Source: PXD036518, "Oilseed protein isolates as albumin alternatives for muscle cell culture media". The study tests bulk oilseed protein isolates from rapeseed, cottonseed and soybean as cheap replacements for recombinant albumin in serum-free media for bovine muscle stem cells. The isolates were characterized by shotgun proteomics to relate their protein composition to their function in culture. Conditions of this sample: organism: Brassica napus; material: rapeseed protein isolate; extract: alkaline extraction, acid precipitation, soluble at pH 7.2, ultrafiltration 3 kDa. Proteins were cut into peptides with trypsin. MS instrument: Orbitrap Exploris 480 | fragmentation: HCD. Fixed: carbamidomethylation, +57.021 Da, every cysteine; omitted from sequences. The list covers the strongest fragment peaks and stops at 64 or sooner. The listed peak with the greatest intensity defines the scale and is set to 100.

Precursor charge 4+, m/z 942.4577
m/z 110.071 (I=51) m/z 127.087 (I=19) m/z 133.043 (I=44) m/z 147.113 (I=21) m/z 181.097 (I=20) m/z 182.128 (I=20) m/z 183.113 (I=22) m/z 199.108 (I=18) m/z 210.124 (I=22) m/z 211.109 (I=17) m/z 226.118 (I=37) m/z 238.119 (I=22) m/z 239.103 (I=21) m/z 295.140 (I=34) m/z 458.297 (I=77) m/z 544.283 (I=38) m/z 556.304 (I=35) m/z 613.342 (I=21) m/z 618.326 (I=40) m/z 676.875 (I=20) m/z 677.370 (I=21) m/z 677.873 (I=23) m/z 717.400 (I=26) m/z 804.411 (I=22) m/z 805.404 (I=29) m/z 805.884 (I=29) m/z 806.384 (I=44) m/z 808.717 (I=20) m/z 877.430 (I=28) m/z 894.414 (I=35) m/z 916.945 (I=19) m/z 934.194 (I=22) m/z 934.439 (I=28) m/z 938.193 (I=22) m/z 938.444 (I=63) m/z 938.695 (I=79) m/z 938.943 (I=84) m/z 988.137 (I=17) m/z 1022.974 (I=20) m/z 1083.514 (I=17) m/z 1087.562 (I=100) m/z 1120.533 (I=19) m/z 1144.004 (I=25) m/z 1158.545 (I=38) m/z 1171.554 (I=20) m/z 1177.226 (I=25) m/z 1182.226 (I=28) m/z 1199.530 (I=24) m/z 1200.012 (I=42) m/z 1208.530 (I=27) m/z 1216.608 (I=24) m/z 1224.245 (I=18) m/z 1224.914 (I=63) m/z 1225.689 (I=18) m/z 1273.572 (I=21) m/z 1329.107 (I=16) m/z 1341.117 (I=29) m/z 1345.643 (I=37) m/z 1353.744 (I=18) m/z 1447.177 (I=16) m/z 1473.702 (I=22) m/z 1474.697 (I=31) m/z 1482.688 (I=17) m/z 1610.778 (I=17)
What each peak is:
* 110.07 = H immonium
* 133.04 = C(cam) immonium
* 147.11 = y1+
* 226.12 = b2+
* 295.14 = b3+
* 458.30 = y4+
* 544.28 = y9++
* 556.30 = b10++
* 618.33 = y5+
* 676.88 = b12++
* 677.37 = b12++ M+1
* 677.87 = b12++ M+2
* 717.40 = y6+
* 804.41 = b7+
* 805.88 = y13++
* 806.38 = y13++ M+1
* 877.43 = y7+
* 938.19 = precursor-NH3++++
* 938.44 = precursor-NH3++++ M+1
* 938.70 = precursor-NH3++++ M+2
* 938.94 = precursor-NH3++++ M+3
* 1087.56 = y9+
* 1144.00 = y18++
* 1199.53 = y19-NH3++
* 1216.61 = y10+
* 1345.64 = y11+
* 1473.70 = y12+
* 1474.70 = y12+ M+1
* 1610.78 = y13+
Interpretation: PQS[Dehydrated]PQQRPPLLQQCCNELHQEEPLCVCPTLK
Estimated probability: 85%
Mods: dehydration on S3; Molecular formula: C159H256N48O50S4; Theoretical neutral mass: 3765.7848 Da; Mass error: +4.5 ppm; Intensity explained: 58%; Cleavages seen: 16 of 30; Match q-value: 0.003; Neutral mass: 3765.802 Da